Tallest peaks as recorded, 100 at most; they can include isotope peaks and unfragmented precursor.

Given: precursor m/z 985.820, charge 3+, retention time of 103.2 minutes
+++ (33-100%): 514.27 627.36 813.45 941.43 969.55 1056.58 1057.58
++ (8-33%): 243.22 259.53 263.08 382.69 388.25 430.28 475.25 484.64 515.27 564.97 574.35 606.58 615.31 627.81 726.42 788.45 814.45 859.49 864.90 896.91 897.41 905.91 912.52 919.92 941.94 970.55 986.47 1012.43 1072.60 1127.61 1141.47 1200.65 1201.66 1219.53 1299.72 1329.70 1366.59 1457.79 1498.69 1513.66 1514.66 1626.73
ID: DK(+57.02)ASGVC(+57.02)IDSEFFLTTASGVSVLPQNR
ID confidence: 20%
Next best: D(+57.02)KASGVC(+57.02)IDSEFFLTTASGVSVLPQNR [15%]; (+57.02)-DKASGVC(+57.02)IDSEFFLTTASGVSVLPQNR [15%]
The fragments leave the site open.
Ion assignments for the first candidate: 514.27 (y(4)); 627.36 (y(5) +L); 726.42 (y(6) +V); 813.45 (y(7) +S); 912.52 (y(8) +V); 969.55 (y(9) +G); 1056.58 (y(10) +S); 1127.61 (y(11) +A); 1329.70 (y(13) +TT); 615.31 (b(6)); 1219.53 (b(11)); 1366.59 (b(12) +F); 1513.66 (b(13) +F); 1626.73 (b(14) +L); 905.91 (b(16)-H2O(2+)); 941.43 (b(17)-H2O(2+)); 515.27 (y(4)+i); 814.45 (y(7)+i); 941.94 (b(17)-H2O(2+)+i); 970.55 (y(9)+i); 1057.58 (y(10)+i); 1514.66 (b(13)+i)

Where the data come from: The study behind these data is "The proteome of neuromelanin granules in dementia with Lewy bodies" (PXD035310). Biological source: Homo sapiens. The protein sample was treated with trypsin for digestion. The measurements used Orbitrap Fusion Lumos as the mass spectrometer and HCD for fragmentation.